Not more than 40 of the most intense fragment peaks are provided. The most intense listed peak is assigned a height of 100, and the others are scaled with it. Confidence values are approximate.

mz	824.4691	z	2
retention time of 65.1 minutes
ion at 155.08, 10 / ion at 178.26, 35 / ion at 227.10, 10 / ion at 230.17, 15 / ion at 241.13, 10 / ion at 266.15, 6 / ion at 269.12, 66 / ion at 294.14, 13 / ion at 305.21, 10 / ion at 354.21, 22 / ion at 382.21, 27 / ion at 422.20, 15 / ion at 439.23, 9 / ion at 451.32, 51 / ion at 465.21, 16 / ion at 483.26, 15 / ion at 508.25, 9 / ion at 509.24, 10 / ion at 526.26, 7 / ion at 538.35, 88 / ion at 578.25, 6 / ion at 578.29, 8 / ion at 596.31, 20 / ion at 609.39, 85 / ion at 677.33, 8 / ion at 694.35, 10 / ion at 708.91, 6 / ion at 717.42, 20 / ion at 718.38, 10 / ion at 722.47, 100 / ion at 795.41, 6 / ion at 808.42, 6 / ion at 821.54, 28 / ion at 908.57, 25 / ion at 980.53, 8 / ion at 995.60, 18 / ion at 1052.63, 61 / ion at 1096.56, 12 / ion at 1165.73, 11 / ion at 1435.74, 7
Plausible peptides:
1) [Acetyl]-ATPGNLGSSVLASK[TMTpro] (almost certain)
PTMs: acetylation on the N-terminus and a TMTpro tag on K14
Chemical formula: C65[13C]7H123N17[15N]2O24
Calculated monoisotopic mass: 1646.9164 Da
Bonds covered: 9 of 13
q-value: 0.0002
Protein match: Phosphatidylinositol 5-phosphate 4-kinase type-2 alpha (Pip4k2a, O70172)
Protein positions: 2-15
Stretches of unproven order: A1-T2, P3-L6
Peak labels:
- 155.08: internal PG
- 269.12: internal PGN
- 294.14: b3-H2O
- 305.21: whole tag
- 382.21: internal PGNL
- 439.23: internal PGNLG
- 451.32: y1
- 465.21: b5-H2O
- 526.26: internal PGNLGS
- 538.35: y2
- 578.29: b6-H2O
- 596.31: b6
- 609.39: y3
- 708.91: y12-NH3++
- 717.42: y12++
- 722.47: y4
- 821.54: y5
- 908.57: y6
- 995.60: y7
- 1052.63: y8

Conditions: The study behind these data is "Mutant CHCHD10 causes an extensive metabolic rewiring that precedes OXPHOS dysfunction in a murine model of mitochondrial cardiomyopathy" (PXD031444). Sample organism: Mus musculus. Peptides were produced with trypsin as the protease. How were the spectra acquired? On Orbitrap Fusion Lumos, using HCD.